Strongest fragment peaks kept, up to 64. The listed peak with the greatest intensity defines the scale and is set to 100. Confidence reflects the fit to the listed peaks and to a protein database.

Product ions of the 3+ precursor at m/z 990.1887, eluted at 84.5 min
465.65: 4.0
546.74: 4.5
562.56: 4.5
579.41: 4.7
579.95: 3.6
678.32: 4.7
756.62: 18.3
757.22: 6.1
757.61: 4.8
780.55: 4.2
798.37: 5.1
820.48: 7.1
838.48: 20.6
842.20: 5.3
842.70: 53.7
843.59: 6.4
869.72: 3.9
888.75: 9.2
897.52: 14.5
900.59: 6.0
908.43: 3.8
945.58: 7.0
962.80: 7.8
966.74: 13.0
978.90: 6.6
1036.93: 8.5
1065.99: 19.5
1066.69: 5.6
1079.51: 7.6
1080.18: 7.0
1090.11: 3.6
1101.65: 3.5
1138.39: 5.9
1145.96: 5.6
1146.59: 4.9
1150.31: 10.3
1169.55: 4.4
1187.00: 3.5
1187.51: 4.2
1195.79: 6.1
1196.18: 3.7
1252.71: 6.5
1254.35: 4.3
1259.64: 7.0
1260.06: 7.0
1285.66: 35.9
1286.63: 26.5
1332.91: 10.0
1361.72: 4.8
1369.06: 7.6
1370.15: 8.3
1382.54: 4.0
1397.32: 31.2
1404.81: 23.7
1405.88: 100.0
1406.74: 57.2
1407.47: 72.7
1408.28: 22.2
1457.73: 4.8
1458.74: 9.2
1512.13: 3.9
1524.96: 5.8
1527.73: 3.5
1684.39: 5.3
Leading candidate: (+304.21)-C(+57.02)MTTVSWDGDK(+304.21)LQC(+57.02)VQK(+304.21) - near certain, 99%
Elemental formula: C109[13C]21H213N27[15N]6O38S3 | Monoisotopic mass: 2967.5438 Da | Matched intensity: 33% | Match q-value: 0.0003 | From protein: Retinol-binding protein 1 (Rbp1, Q00915) | Protein positions: 83-99 | Organism: Mus musculus | Order not shown by the fragments: M2-T4, S6-D8, G9-D10, C14-V15
Peak assignments: y2+ at 579.41; y7++ at 756.62; b4+ at 798.37; y4-H2O+ at 820.48; y4+ at 838.48; y9++ at 842.70; b5+ at 897.52; b11++ at 945.58; y5+ at 966.74; y12++ at 1036.93; b13++ at 1065.99; b15++ at 1195.79; y16++ at 1252.71; b16++ at 1259.64; b8+ at 1285.66; b8+ isotope at 1286.63; b10+ at 1457.73; y7+ at 1512.13

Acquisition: Sample source (organism): Mus musculus. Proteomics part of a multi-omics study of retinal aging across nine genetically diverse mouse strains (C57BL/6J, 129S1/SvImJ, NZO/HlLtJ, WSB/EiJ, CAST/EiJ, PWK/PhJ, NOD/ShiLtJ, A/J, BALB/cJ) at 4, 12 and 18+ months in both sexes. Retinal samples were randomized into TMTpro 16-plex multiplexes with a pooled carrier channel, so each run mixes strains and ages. Experimental condition: material: retina; mixed conditions: nine mouse strains at 4, 12 and 18 months, both sexes, plus pooled carrier channel. The protein sample was treated with trypsin for digestion. Spectra were acquired by CID fragmentation; the instrument was Orbitrap Eclipse. MS2 resolution: low (0.5 m/z tolerance).